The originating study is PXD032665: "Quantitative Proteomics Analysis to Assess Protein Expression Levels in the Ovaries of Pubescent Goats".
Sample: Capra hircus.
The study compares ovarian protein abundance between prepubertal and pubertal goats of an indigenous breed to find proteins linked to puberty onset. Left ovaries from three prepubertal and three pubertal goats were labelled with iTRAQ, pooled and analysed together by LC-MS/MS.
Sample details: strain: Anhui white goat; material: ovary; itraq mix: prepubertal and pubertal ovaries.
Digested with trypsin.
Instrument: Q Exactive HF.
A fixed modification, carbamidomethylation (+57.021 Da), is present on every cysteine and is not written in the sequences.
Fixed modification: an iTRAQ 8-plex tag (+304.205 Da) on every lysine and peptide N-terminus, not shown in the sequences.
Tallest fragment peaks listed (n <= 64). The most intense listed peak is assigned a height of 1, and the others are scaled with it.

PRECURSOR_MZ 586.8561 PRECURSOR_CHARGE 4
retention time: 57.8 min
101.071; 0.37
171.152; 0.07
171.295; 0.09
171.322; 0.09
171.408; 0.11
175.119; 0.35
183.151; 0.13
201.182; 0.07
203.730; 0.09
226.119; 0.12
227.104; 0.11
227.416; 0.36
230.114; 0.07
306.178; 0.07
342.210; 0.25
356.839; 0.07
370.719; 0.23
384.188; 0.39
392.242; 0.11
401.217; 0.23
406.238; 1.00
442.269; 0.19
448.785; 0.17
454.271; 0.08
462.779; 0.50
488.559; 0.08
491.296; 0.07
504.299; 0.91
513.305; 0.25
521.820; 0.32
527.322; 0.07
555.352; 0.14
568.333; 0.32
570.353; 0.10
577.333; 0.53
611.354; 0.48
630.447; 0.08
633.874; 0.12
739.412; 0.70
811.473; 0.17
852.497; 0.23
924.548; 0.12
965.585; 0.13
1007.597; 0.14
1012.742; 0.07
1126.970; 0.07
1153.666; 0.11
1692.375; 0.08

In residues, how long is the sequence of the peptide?
Residue count: 19.

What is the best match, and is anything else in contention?
HIQGALTQLLLLGAPLPER [0.99]

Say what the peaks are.
175.119 → y1
401.217 → y3
611.354 → y5
306.178 → y5²⁺
739.412 → y7
852.497 → y8
965.585 → y9
442.269 → b1
555.352 → b2
342.210 → b3²⁺
370.719 → b4²⁺
811.473 → b5
406.238 → b5²⁺
924.548 → b6
462.779 → b6²⁺
513.305 → b7²⁺
1153.666 → b8
577.333 → b8²⁺
633.874 → b9²⁺
384.188 → y3-NH3
454.271 → b6-NH3²⁺
1007.597 → b7-H2O
504.299 → b7-H2O²⁺
568.333 → b8-H2O²⁺
226.119 → internal GAP
227.104 → internal PE
230.114 → internal TQ
101.071 → imm Q

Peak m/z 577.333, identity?
m/z 577.333 is labelled b8²⁺, which refers to the first 8 residues (HIQGALTQ), charge 2+.

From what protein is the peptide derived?
CD93 molecule (CD93, A0A452DZ60), residues 71 to 89.

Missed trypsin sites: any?
None present.

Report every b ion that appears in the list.
b1, b2, b3, b4, b5, b6, b7, b8 and b9.